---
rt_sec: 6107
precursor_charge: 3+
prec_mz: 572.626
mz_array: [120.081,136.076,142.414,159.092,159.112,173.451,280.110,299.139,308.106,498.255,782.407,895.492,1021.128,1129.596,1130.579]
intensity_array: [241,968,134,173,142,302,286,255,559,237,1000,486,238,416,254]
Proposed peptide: SGQSVQSFIGNLWHR
Estimated probability: 0.90
Runners-up: none in contention
Modified residues: none
Elemental formula: C76H114N24O22
Explained intensity: 45%
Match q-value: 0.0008
Protein's organism: Homo sapiens
Measured neutral mass: 1714.856 Da
Order taken from the database: S1-Q6, S7-F8, G10-L12, W13-R15
Identified fragments:
immonium F 120.081
immonium W 159.092
y3 498.255
y6 782.407
y7 895.492
y9 1129.596

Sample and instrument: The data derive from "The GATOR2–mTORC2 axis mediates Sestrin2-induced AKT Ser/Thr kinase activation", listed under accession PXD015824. Organism: Homo sapiens. Experimental condition: strain: HepG2; material: cell lysate; extract: anti-Flag pull-down; time: 24 h after adenovirus. The protease used was trypsin. Fragmentation: HCD; instrument: Orbitrap Fusion.